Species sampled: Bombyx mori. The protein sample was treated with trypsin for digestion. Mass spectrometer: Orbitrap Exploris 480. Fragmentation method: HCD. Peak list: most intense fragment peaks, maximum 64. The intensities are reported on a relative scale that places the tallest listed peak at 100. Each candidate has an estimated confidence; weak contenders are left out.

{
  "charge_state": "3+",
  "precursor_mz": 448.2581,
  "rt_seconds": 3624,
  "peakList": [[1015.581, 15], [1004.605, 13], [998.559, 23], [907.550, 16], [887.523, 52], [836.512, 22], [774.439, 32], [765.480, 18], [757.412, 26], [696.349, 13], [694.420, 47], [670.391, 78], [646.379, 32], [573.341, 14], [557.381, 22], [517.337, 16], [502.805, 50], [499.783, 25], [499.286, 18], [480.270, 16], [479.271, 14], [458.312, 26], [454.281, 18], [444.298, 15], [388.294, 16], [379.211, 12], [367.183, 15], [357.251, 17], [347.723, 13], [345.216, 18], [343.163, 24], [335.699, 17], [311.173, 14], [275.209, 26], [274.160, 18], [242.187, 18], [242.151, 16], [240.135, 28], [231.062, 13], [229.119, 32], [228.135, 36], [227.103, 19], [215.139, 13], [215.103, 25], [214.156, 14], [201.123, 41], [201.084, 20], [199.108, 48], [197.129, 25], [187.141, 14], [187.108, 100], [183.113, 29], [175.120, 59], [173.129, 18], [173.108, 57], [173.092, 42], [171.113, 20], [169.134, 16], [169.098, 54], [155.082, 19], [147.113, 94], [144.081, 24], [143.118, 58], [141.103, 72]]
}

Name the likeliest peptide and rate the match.
#1 LDVQLQEELKK, confident, 99%

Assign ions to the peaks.
y1 (147.11); a2 (201.12); b2 (229.12); y2 (275.21); int DVQ (343.16); y6-NH3 2+ (379.21); y3 (388.29); y8-H2O 2+ (499.29); y8-NH3 2+ (499.78); y4 (517.34); y5 (646.38); y6-NH3 (757.41); y6 (774.44); y7 (887.52); y8-NH3 (998.56); y8 (1015.58)
Likely also present: AVPAPAAAHVALVR, 3+, precursor 448.27. Ions: b2 (171.11); y1 (175.12); y4 (458.31); y5 (557.38); y7 (765.48); y8 (836.51); y9 (907.55); y10 (1004.61)